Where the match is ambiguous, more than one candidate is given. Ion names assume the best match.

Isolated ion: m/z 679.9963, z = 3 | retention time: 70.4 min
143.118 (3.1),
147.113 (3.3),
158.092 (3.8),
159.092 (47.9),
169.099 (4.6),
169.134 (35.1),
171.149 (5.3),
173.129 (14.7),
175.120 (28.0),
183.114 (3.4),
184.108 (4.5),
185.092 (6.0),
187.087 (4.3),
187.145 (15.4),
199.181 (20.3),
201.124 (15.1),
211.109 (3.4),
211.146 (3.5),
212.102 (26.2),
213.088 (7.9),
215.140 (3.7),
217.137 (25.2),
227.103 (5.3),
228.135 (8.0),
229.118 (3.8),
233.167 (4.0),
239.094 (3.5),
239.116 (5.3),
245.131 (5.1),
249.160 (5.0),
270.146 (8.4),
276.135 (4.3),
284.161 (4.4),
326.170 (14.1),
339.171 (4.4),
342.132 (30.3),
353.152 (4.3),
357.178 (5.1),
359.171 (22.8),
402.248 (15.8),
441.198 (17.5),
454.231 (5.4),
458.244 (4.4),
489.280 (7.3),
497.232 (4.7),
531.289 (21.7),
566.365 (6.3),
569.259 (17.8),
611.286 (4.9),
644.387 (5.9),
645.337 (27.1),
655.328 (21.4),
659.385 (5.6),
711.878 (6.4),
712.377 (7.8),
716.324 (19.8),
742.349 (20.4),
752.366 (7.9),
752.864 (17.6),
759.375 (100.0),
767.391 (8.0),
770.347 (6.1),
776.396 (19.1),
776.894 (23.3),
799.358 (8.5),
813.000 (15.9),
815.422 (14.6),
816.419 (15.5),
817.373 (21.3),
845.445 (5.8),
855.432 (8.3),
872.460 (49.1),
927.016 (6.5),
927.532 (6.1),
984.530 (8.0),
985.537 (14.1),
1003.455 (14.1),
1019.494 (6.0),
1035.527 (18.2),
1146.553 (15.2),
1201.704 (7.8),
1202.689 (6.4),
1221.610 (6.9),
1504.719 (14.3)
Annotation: 158.092: y_1-NH3; 159.092: W immonium; 175.120: y_1; 185.092: a_2; 201.124: internal EV-CO; 211.109: internal EV-H2O; 213.088: b_2; 227.103: internal PE; 228.135: internal VQ; 229.118: internal EV; 276.135: internal QF; 326.170: internal PEV; 342.132: b_3; 357.178: internal EVQ; 402.248: y_3; 441.198: b_4; 454.231: internal PEVQ; 531.289: y_4; 569.259: b_5; 645.337: y_5; 716.324: b_6; 742.349: y_6-NH3; 759.375: y_6; 799.358: b_7-H2O; 817.373: b_7; 855.432: y_7-NH3; 872.460: y_7; 1003.455: b_8; 1019.494: parent++; 1035.527: y_8; 1221.610: y_9
Assignment: DPEVQFTWYINNEQVR, very high
Modifications: none
Chemical formula: C92H132N24O29
Explained intensity: 52%
Bonds covered: 13 of 15
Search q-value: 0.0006
Precursor neutral mass: 2036.967 Da
Order taken from the database: D1-P2, Q14-V15

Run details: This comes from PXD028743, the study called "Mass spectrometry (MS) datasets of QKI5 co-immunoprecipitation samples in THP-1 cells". The analysed material came from Homo sapiens. Conditions of this sample: strain: THP-1; material: nuclear lysate; treatment: anti-QKI5 immunoprecipitation. enzyme=trypsin. Peptides were fragmented with HCD and the spectra were recorded on Q Exactive.